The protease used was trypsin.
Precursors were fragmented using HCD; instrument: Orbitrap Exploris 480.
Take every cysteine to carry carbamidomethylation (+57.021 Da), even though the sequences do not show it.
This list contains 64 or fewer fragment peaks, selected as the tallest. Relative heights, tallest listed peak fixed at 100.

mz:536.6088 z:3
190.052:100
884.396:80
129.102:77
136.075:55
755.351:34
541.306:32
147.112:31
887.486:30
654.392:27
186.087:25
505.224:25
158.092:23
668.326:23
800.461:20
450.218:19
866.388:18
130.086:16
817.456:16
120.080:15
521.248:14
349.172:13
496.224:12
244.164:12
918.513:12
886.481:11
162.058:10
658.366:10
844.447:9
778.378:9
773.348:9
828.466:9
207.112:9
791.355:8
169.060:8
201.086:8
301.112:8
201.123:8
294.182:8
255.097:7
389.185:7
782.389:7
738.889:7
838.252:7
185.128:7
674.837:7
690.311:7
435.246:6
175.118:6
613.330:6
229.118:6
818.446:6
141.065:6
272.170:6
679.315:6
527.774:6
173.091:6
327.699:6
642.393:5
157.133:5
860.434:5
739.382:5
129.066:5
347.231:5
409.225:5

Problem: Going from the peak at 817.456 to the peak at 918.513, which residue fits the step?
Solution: The gap equals 101.057 and corresponds to threonine (T), which has a residue mass of 101.048.

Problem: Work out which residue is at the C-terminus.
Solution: Lysine, symbol K.

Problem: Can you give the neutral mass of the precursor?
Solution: Subtract 1.00728 from the m/z and multiply the result by 3: 1606.805 Da.

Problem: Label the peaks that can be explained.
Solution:
- y1+, 147.112
- y3+, 347.231
- y5+, 541.306
- y6+, 654.392
- y6++, 327.699
- y7+, 817.456
- y7++, 409.225
- y8+, 918.513
- y12++, 674.837
- y13++, 738.889
- b3+, 389.185
- b6+, 690.311
- b7+, 791.355
- y1-H2O+, 129.102
- y1-NH3+, 130.086
- b7-H2O+, 773.348
- imm. Y, 136.075

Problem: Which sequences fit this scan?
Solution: MKETAETYLGHTVK
Match probability: 0.99

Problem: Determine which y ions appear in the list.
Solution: y1, y3, y5, y6, y7, y8, y12 and y13.

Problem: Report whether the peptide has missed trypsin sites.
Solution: Missed cleavages: 1; C-terminal to K2.

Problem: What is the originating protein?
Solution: Heat shock protein 70 (CELE_F44E5.4, G5ECU5), residues 127 to 140.